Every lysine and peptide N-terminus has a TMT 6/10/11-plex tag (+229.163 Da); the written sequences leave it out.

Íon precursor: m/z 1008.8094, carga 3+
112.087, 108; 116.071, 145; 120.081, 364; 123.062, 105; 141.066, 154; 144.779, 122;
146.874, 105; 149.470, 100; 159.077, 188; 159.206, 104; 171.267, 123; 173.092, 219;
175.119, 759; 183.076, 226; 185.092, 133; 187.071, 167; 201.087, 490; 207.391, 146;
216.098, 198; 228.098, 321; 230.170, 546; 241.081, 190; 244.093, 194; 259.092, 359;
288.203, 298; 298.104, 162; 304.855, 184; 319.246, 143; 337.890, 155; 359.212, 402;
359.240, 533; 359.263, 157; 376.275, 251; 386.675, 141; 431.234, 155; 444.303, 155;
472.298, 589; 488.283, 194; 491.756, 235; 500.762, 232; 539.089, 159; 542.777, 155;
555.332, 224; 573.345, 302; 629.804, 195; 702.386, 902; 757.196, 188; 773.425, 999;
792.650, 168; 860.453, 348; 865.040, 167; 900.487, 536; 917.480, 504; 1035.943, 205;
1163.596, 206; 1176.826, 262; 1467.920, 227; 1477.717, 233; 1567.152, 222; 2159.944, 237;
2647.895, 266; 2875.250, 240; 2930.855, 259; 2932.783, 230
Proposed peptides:
1) EITEASGTEEAEADAEFDNALNEAIR (confident)
Chemical formula: C123[13C]4H199N32[15N]O52; Calculated mass: 3023.4046 Da; Error: +0.6 ppm; Share of listed intensity explained: 60%; Taxon: Pisum sativum; Measured neutral mass: 3023.406 Da; Residues the ladder does not order: T8-D18, N19-N22
Peaks accounted for: b5 at 773.425 | b4 at 702.386 | y1 at 175.119 | b2 at 472.298 | whole tag at 230.170 | y8 at 900.487 | y3 at 359.240 | b7 at 917.480 | int. EA at 201.087 | b1 at 359.212 | imm. F at 120.081 | int. EE at 259.092 | b6 at 860.453 | b3 at 573.345 | y2 at 288.203 | int. EA-H2O at 183.076 | b3-H2O at 555.332 | int. EA-CO at 173.092 | int. ASG at 216.098 | int. NE at 244.093 | y4 at 488.283 | int. EE-H2O at 241.081 | int. AS at 159.077 | int. AD at 187.071 | a2 at 444.303 | int. AS-H2O at 141.066 | imm. R-NH3 at 112.087

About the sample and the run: This sample is of Lathyrus oleraceus subsp. oleraceus origin. Recorded for this sample: material: seed protein isolate. The peptides come from proteins digested with trypsin. Fragmentation by HCD; spectra measured on Q Exactive.